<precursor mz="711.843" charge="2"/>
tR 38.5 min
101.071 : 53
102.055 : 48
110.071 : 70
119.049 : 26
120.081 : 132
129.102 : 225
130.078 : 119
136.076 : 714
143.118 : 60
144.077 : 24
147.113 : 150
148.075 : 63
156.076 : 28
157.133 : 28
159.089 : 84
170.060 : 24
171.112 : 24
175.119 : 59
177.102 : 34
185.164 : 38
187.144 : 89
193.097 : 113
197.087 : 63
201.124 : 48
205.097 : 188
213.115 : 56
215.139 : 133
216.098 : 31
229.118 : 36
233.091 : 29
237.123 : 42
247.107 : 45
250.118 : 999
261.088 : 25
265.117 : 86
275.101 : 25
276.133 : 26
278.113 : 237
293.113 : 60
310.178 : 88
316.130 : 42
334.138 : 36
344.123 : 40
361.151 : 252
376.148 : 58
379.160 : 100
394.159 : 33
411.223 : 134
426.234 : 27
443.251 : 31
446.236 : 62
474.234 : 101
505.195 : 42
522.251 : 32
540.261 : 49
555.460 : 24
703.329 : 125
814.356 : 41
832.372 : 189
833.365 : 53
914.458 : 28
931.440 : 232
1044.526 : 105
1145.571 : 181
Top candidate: [Carbamidomethyl]-GYTLVEYETYK, likely
Measured neutral mass: 1421.671 Da
Annotated peaks: 250.118 [a2], 136.076 [imm(Y)], 361.151 [b3-H2O], 278.113 [b2], 931.440 [y7], 129.102 [y1-H2O], 832.372 [y6], 1145.571 [y9], 147.113 [y1], 411.223 [y3], 215.139 [int TL], 703.329 [y5], 1044.526 [y8], 474.234 [b4-H2O], 379.160 [b3], 187.144 [int TL-CO], 310.178 [y2], 265.117 [int YT], 293.113 [int EY], 376.148 [int YET-H2O], 540.261 [y4], 201.124 [int VE-CO], 102.055 [imm(E)], 247.107 [int YT-H2O], 237.123 [int YT-CO], 814.356 [y6-H2O], 229.118 [int VE], 394.159 [int YET], 522.251 [y4-H2O], 443.251 [int TLVE], 275.101 [int EY-H2O]

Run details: The sample was taken from Homo sapiens. Sample conditions: strain: U2OS; material: cells; genotype: stable expression of 3xFlag-tagged C3orf33; treatment: anti-Flag affinity purification; medium: DMEM high glucose with 10% FBS; extract: anti-Flag bead eluate (3xFlag peptide competition). Cleavage enzyme: trypsin. Acquisition instrument: Q Exactive.